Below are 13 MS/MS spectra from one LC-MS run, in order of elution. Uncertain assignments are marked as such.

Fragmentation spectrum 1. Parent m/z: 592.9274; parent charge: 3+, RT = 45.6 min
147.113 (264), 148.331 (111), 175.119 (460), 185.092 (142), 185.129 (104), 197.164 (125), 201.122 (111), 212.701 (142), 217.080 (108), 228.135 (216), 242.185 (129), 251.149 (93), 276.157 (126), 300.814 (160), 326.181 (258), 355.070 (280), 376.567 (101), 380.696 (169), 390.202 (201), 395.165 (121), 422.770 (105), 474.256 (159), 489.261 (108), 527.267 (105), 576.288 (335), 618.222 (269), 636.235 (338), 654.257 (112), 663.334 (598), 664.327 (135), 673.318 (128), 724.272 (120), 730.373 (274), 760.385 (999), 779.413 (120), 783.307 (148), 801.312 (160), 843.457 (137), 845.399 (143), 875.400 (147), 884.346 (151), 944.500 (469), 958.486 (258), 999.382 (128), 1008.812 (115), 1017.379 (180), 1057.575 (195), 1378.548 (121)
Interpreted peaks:
- y1 +K, 147.11
- y2 +E, 276.16
- y3 +N, 390.20
- y4 +V, 489.26
- y5 +S, 576.29
- y6 +S, 663.33
- y7 +P, 760.39
- y7++, 380.70
- y8 +D, 875.40
- b3 +EQH, 395.17
- b6 +N(deam)GS, 654.26
- b7 +F, 801.31
- b9 +TD, 1017.38
- b6-H2O, 636.24
- b7-H2O, 783.31
- b8-H2O, 884.35
- b9-H2O, 999.38
- int PS, 185.09
- int TD, 217.08
Proposed sequence: EQHN(deam)GSFTDPSSVNEK (0.90)
Modifications: deamidation on N4 | Elemental formula: C73H109N21O31 | Mass error: +0.3 ppm | Explained intensity: 47% | Bonds covered: 11 of 15 | Observed mass: 1775.760 Da

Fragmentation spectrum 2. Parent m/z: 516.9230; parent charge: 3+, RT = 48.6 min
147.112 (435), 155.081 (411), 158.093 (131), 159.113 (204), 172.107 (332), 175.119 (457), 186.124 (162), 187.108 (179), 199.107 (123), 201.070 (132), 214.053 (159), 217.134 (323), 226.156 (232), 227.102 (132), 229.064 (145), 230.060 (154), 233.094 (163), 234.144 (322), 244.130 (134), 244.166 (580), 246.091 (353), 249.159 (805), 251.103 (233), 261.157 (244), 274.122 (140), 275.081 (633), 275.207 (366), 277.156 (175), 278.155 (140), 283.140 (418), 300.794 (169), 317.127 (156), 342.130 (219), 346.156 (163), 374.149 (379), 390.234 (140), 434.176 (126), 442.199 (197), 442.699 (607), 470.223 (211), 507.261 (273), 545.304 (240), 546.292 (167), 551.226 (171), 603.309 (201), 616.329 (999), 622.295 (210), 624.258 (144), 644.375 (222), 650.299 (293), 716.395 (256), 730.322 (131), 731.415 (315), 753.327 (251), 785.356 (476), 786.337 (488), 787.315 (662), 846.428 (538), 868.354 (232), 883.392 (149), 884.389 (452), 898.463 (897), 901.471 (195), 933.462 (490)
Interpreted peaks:
- y1 +K, 147.11
- y2 +K, 275.21
- y3 +D, 390.23
- y5 +PE, 616.33
- y8 +PGQ, 898.46
- b2 +YL, 277.16
- b4 +C(cam)N, 551.23
- b5 +V, 650.30
- y3-NH3++, 187.11
- b6-NH3, 730.32
- a2, 249.16
- int PGQ, 283.14
- int PED, 342.13
- int C(cam)NV, 374.15
- int PEDK, 470.22
- int PGQPED, 624.26
Proposed sequence: YLC(cam)NVPGQPEDKK isolated at M+1 (0.99)
Modifications: carbamidomethylation on C3 | Elemental formula: C67H106N18O22S | Explained intensity: 31% | Bonds covered: 7 of 12 | Observed mass: 1547.747 Da (M+1 peak)

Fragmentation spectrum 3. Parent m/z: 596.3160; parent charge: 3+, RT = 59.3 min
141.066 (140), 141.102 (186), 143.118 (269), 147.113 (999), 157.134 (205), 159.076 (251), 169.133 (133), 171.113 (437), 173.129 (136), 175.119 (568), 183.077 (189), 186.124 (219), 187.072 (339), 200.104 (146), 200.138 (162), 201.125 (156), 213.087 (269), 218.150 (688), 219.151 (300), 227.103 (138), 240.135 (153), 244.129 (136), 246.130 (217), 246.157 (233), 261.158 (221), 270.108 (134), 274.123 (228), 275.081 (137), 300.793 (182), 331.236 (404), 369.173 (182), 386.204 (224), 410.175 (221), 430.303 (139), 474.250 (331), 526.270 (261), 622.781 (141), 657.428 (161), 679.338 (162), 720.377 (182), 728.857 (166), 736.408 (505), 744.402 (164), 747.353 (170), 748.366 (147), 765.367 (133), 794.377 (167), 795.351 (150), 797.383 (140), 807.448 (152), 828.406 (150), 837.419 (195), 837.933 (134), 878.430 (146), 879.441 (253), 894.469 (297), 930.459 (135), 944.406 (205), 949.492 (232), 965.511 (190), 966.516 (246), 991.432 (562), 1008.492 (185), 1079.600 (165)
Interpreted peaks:
- y1 +K, 147.11
- y2 +A, 218.15
- y3 +I, 331.24
- y4 +V, 430.30
- y6 +NI, 657.43
- y12++, 744.40
- b2 +LG, 171.11
- b10++, 622.78
- b12++ +IV, 728.86
- y2-H2O, 200.14
- y2-NH3, 201.13
- a2, 143.12
Proposed sequence: LGETYKDH(cam)ENIVIAK (0.40) or LGETYK(cam)DHENIVIAK (0.25) or anything else (0.35)
Observed mass: 1785.926 Da

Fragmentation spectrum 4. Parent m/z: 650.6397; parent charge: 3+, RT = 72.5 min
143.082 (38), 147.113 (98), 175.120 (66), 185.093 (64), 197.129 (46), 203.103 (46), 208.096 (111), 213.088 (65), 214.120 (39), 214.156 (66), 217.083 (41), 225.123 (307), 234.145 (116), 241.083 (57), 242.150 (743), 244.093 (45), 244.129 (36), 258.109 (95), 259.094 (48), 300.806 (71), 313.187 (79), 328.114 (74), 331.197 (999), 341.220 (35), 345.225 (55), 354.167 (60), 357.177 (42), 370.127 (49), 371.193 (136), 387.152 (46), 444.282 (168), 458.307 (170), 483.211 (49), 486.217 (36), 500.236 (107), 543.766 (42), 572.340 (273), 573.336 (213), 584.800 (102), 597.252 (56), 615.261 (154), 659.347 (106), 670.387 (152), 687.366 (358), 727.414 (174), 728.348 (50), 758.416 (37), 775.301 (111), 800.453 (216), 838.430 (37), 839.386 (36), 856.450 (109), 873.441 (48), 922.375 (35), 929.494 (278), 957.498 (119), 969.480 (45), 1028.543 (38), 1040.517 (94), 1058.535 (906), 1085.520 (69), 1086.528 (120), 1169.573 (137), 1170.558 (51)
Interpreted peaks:
- y1 +R, 175.12
- y3 +VA, 345.23
- y4 +L, 458.31
- y5 +N(deam), 573.34
- y6 +P, 670.39
- y7 +G, 727.41
- y8 +E, 856.45
- y9 +T, 957.50
- y10 +A, 1028.54
- b2 +AA, 143.08
- b3 +D, 258.11
- b7, 775.30
- b8 +F, 922.38
- y8-H2O, 838.43
- b4-NH3++, 185.09
Proposed sequence: AADKDNC(cam)FATEGPN(deam)LVAR (0.99)
Modifications: carbamidomethylation on C7 and deamidation on N14 | Elemental formula: C81H128N24O30S | Mass error: +1.2 ppm | Explained intensity: 17% | Bonds covered: 12 of 17 | Observed mass: 1948.897 Da

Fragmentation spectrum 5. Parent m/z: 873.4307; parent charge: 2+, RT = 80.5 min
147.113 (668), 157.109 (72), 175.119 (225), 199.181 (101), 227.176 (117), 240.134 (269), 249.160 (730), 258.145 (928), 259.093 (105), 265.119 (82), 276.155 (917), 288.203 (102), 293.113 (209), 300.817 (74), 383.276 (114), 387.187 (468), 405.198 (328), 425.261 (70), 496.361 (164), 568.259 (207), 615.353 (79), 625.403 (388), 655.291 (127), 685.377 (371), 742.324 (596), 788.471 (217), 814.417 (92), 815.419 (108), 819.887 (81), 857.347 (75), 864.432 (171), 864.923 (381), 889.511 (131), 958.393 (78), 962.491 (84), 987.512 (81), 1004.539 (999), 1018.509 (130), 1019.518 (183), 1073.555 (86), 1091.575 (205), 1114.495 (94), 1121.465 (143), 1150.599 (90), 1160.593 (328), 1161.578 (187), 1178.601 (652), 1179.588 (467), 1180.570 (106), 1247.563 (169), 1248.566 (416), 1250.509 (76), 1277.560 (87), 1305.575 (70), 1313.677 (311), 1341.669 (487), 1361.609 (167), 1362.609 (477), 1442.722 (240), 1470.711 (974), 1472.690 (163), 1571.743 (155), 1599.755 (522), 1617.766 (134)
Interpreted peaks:
- y1 +K, 147.11
- y2 +E, 276.16
- y3 +E, 405.20
- y4 +Y, 568.26
- y5 +S, 655.29
- y6 +S, 742.32
- y7 +D, 857.35
- y8 +T, 958.39
- y9 +Y, 1121.47
- y10 +E, 1250.51
- b3 +RLL, 383.28
- b4 +L, 496.36
- b5 +E, 625.40
- b6 +Y, 788.47
- b7 +T, 889.51
- b8 +D, 1004.54
- b9 +S, 1091.58
- b10 +S, 1178.60
- b11 +Y, 1341.67
- b12 +E, 1470.71
- b13 +E, 1599.76
- y2-H2O, 258.15
- y3-H2O, 387.19
- y13-H2O, 1571.74
- b8-NH3, 987.51
- b9-H2O, 1073.56
- b10-H2O, 1160.59
- b10-NH3, 1161.58
- a11, 1313.68
- a12, 1442.72
- p-H2O++, 864.43
- p-NH3++, 864.92
- int LL-CO, 199.18
- int LL, 227.18
- int EE, 259.09
- int YT, 265.12
- int EY, 293.11
Proposed sequence: RLLLEYTDSSYEEK (0.99)
Modifications: none | Elemental formula: C77H120N18O28 | Mass error: -2.9 ppm | Explained intensity: 70% | Bonds covered: 11 of 13 | Observed mass: 1744.847 Da | Specificity: one end was not made by the enzyme

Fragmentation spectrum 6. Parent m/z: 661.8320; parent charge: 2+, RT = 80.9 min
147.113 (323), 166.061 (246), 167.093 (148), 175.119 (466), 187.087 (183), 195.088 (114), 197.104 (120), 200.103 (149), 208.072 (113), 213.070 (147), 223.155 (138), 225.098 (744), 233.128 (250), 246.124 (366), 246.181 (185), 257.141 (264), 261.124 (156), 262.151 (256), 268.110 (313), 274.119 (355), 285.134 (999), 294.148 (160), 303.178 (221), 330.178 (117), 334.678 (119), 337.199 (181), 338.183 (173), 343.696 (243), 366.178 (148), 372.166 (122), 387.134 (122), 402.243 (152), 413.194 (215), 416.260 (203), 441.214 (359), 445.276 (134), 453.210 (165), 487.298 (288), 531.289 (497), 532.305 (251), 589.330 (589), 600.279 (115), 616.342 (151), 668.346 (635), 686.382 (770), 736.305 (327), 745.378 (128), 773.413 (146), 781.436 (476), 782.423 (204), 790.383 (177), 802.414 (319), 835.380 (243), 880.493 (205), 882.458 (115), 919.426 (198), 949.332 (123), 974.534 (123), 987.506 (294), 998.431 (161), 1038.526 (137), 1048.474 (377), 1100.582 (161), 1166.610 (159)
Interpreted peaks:
- y1 +K, 147.11
- y2 +M(ox), 294.15
- y3 +F, 441.21
- y8, 1038.53
- b2 +FH, 285.13
- b3 +Q, 413.19
- b7, 882.46
- y8-CH4SO, 974.53
- a2, 257.14
Proposed sequence: FHQQLEVFM(ox)K (0.99)
Modifications: oxidation on M9 | Elemental formula: C61H91N15O16S | Mass error: +0.4 ppm | Explained intensity: 17% | Bonds covered: 5 of 9 | Observed mass: 1321.649 Da | Specificity: one end was not made by the enzyme

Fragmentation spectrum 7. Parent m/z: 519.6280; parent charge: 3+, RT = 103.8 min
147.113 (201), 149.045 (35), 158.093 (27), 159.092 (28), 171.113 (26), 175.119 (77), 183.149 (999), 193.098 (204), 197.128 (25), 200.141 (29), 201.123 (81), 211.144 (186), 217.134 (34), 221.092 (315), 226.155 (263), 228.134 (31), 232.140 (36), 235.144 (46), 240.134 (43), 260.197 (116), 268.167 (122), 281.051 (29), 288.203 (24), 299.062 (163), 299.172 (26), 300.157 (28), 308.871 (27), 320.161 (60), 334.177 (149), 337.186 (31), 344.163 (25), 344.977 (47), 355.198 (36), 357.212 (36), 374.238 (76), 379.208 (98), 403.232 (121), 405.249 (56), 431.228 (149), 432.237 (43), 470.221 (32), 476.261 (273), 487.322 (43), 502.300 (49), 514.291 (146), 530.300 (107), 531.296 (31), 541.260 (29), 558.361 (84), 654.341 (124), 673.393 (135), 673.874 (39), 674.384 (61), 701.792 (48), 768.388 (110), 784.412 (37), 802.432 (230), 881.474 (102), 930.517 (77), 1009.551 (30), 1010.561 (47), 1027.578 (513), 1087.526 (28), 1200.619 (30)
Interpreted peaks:
- y1 +K, 147.11
- y2 +L, 260.20
- y3 +N, 374.24
- y4 +L, 487.32
- y5 +A, 558.36
- y6 +D, 673.39
- y7 +E, 802.43
- y8 +K, 930.52
- y9 +P, 1027.58
- y9++, 514.29
- y12++ +GYV, 673.87
- b2 +PI, 211.14
- b3 +G, 268.17
- b4 +Y, 431.23
- b5 +V, 530.30
- y3-NH3, 357.21
- y7-H2O, 784.41
- y9-H2O, 1009.55
- y9-NH3, 1010.56
- a2, 183.15
- a4, 403.23
- a5, 502.30
- int IG, 171.11
- int GY-CO, 193.10
- int VP, 197.13
- int LN-CO, 200.14
- int GY, 221.09
- int PK, 226.16
- int LN, 228.13
- int ALN, 299.17
- int DAL, 300.16
- int GYV, 320.16
- int IGY, 334.18
- int PKE-H2O, 337.19
- int PKE, 355.20
- int PKED, 470.22
- int PKEDA, 541.26
Proposed sequence: PIGYVPKEDALNLK (0.99)
Modifications: none | Elemental formula: C72H117N17O21 | Mass error: +0.8 ppm | Explained intensity: 74% | Bonds covered: 12 of 13 | Observed mass: 1555.862 Da | Specificity: one end was not made by the enzyme

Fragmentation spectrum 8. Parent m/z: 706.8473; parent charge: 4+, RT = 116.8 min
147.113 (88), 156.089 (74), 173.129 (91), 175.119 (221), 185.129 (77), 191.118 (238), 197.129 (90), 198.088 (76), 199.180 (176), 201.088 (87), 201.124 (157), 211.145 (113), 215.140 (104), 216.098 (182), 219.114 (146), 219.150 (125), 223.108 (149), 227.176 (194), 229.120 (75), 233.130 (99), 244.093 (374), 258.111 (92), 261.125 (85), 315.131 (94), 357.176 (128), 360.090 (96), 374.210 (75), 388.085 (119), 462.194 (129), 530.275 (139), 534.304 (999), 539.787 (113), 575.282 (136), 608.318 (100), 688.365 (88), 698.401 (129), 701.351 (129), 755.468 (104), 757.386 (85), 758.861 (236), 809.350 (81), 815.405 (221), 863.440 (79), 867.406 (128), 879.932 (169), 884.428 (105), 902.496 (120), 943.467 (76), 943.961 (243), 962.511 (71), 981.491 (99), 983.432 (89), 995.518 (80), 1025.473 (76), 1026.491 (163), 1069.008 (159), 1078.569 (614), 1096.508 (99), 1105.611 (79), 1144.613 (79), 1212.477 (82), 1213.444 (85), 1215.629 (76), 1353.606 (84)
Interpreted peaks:
- y1 +R, 175.12
- y4 +PVY, 534.30
- y9, 1078.57
- y9++, 539.79
- y10 +H, 1215.63
- y10++, 608.32
- y12++ +AD, 701.35
- y13++ +D, 758.86
- y14++ +L, 815.41
- y15++ +E, 879.93
- y17++ +GA, 943.96
- y18++ +Y, 1025.47
- y19++ +S, 1069.01
- b2 +FA, 219.11
- b4 +N(deam)Q, 462.19
- b5 +I, 575.28
- b6 +L, 688.37
- b7-H2O, 757.39
- a2, 191.12
- int LS-CO, 173.13
- int PV, 197.13
- int IL-CO, 199.18
- int AE, 201.09
- int LS, 201.12
- int N(deam)Q-CO, 216.10
- int IL, 227.18
- int LD, 229.12
- int N(deam)Q, 244.09
- int GAE, 258.11
- int AN(deam)Q, 315.13
- int N(deam)QI, 357.18
Proposed sequence: FAN(deam)QILSYGAELDADHPGFKDPVYR (0.65) or FANQ(deam)ILSYGAELDADHPGFKDPVYR (0.30)
Observed mass: 2823.360 Da

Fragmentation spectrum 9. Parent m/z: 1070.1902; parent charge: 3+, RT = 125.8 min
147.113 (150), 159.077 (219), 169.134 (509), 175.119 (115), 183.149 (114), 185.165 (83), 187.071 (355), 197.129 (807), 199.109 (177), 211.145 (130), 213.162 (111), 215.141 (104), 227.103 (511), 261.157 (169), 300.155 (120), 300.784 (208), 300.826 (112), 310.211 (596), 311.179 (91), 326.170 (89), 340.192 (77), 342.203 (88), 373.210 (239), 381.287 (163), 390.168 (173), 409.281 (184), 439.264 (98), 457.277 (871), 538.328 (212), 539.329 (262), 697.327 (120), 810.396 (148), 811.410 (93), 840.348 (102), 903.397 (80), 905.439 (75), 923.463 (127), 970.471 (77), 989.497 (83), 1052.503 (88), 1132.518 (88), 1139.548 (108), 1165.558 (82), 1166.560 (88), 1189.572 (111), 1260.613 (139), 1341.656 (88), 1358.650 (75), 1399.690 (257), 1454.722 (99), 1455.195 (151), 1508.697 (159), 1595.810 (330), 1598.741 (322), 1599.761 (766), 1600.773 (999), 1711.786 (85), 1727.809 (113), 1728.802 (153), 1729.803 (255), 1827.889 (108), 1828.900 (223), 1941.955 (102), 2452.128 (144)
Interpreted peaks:
- y1 +K, 147.11
- y2 +N, 261.16
- y4 +PV, 457.28
- y12, 1399.69
- y14 +PV, 1595.81
- b2 +DA, 187.07
- b3 +L, 300.16
- y4-H2O, 439.26
- a2, 159.08
- int VPL, 310.21
- int EVP, 326.17
- int PEY, 390.17
Proposed sequence: DALPEYSTFDVNMKPVPLESC(cam)QEVPVNK isolated at M+2 (0.85) or DALPEYSTFDVN(deam)MKPVPLESC(cam)QEVPVNK isolated at M+1 (0.05)
Modifications: carbamidomethylation on C21 | Elemental formula: C141H220N34O47S2 | Explained intensity: 26% | Bonds covered: 7 of 27 | Observed mass: 3207.549 Da (M+2 peak)

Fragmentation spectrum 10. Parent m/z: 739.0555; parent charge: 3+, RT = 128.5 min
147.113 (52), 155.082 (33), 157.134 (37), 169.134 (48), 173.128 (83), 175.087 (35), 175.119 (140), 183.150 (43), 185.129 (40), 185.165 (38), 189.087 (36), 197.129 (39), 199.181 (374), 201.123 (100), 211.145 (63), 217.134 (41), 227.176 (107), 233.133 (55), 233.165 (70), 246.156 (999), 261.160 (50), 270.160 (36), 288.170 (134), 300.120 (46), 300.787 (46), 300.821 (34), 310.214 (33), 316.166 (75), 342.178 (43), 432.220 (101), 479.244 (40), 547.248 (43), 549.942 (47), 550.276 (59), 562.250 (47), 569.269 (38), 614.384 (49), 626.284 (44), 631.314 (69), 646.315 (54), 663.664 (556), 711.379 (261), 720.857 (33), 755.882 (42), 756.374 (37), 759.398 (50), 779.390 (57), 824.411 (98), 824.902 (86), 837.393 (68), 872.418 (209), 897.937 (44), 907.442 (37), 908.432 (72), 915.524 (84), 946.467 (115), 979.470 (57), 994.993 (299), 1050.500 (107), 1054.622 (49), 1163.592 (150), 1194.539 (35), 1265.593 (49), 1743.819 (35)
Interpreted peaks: nothing assigned
Proposed sequence: unassigned
Observed mass: 2214.145 Da

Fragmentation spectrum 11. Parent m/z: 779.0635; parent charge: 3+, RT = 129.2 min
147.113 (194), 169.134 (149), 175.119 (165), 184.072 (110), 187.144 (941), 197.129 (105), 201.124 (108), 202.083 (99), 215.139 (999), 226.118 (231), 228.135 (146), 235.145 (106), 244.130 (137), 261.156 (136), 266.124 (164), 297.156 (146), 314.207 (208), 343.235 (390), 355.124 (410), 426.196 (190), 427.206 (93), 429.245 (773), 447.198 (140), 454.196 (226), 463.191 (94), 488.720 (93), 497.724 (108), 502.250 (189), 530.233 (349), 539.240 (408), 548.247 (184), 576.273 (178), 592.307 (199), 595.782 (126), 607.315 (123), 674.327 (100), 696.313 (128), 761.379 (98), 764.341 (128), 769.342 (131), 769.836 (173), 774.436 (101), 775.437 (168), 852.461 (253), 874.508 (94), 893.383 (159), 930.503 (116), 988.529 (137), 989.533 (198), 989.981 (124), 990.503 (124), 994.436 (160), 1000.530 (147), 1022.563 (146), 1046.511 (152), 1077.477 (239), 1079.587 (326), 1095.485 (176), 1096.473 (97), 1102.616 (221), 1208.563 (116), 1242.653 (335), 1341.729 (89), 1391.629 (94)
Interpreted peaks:
- y1 +K, 147.11
- y3 +PV, 343.24
- y9, 1000.53
- y18++, 989.98
- y19++ +L, 1046.51
- b2 +DK, 244.13
- b14++, 769.34
- y11-NH3++, 592.31
- b2-H2O, 226.12
Proposed sequence: DKLDGNELDLSLSDLNEVPVK and a sodium ion in place of a proton (+21.982 Da), position not fixed by the fragments (0.30) or anything else (0.70)
Observed mass: 2334.169 Da

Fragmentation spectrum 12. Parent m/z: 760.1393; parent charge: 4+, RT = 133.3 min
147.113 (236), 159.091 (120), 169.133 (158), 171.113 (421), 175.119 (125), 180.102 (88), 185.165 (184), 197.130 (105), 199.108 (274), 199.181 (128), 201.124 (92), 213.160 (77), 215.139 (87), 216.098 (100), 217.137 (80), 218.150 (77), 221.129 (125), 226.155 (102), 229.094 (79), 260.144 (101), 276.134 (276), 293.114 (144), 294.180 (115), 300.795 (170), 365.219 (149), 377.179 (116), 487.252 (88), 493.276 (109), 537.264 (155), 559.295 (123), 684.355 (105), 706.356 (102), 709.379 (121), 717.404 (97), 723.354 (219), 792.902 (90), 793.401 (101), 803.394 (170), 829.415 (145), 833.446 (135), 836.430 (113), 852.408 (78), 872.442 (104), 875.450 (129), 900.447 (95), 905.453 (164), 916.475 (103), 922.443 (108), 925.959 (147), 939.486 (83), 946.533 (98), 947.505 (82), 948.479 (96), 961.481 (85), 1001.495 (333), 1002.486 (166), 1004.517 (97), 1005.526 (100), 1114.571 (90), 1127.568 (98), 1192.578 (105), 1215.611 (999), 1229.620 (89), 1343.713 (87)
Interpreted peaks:
- y1 +K, 147.11
- y2 +F, 294.18
- y3 +A, 365.22
- y5 +GD, 537.26
- y6 +W, 723.35
- y7 +L, 836.43
- y9 +PA, 1004.52
- y12 +PGG, 1215.61
- y13 +K, 1343.71
- y16++ +FQM, 875.45
- y17++ +T, 925.96
- y18++ +A, 961.48
- b2 +TP, 199.11
- b7, 709.38
- b8 +Y, 872.44
- b9 +E, 1001.50
- b10 +L, 1114.57
- y15-H2O++, 792.90
- y15-NH3++, 793.40
- a2, 171.11
- int PK, 226.16
- int MK, 260.14
- int FQ, 276.13
- int YE, 293.11
- int TFQ, 377.18
- int PGGPAL, 493.28
- imm W, 159.09
- y9 M+1, 1005.53
Proposed sequence: TPPKEGVYELATFQMKPGGPALWGDAFK isolated at M+2 (0.99)
Modifications: none | Elemental formula: C142H211N33O39S | Explained intensity: 56% | Bonds covered: 16 of 27 | Observed mass: 3036.528 Da (M+2 peak)

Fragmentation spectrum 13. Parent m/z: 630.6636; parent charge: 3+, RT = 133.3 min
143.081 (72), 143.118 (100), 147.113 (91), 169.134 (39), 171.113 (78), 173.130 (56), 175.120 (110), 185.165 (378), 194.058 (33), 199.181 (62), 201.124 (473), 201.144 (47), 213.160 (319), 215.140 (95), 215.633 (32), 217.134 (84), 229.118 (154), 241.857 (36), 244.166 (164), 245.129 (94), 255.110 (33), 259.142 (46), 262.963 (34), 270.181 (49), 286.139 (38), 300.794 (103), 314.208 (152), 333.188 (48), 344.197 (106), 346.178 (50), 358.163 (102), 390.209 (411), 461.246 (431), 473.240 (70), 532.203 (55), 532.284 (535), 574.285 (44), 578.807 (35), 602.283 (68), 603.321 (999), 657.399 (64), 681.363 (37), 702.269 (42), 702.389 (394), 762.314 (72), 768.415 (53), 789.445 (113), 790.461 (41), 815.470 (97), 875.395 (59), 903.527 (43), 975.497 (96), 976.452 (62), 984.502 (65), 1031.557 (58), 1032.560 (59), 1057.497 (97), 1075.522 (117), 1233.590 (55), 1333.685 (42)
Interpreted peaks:
- y1 +R, 175.12
- y3 +GT, 333.19
- y4 +G, 390.21
- y5 +A, 461.25
- y6 +A, 532.28
- y7 +A, 603.32
- y8 +V, 702.39
- y9 +L, 815.47
- y10 +C(cam), 975.50
- y12 +EE, 1233.59
- b2 +VL, 213.16
- b3 +T, 314.21
- b6 +PFV, 657.40
- b9 +EEC(cam), 1075.52
- y2-NH3, 259.14
- b9-H2O, 1057.50
- a2, 185.17
- int AA, 143.08
- int VA-CO, 143.12
- int VA, 171.11
- int VE-CO, 201.12
- int LT, 215.14
- int PF-CO, 217.13
- int VE, 229.12
- int PF, 245.13
- int PFV, 344.20
- int TPF, 346.18
- int VEE, 358.16
- int PFVE, 473.24
- int EEC(cam)L, 532.20
- int PFVEE, 602.28
- int PFVEEC(cam), 762.31
Proposed sequence: VLTPFVEEC(cam)LVAAAGGTR (0.99)
Modifications: carbamidomethylation on C9 | Elemental formula: C83H136N22O26S | Mass error: -1.4 ppm | Explained intensity: 79% | Bonds covered: 12 of 17 | Observed mass: 1888.969 Da | Specificity: one end was not made by the enzyme

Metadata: The sample derives from Rattus norvegicus. Recorded for this sample: strain: Sprague-Dawley; material: liver; treatment: disulfiram; dose: 100 mg/kg body weight; medium: standard diet; time: 12 weeks. Proteins were proteolysed with trypsin. Data were collected with HCD fragmentation on Q Exactive.